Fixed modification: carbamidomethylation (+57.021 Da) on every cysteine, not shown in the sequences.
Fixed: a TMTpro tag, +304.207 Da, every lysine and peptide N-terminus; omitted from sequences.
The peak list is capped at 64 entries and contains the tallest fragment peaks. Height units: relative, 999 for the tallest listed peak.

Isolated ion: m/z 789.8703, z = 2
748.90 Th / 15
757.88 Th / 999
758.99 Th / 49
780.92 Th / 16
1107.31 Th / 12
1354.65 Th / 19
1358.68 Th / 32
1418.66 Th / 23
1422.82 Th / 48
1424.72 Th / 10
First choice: GSM(+15.99)GGGFGSCSVR
Reliability: 60%
Observed mass: 1577.726 Da

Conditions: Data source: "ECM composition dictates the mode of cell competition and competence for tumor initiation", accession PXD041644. Organism: Mus musculus. The sample: material: dermis. The digestion used trypsin. Instrument: Orbitrap Fusion Lumos; fragmentation: CID. Fragments were measured at unit resolution, so match them within 0.5 m/z.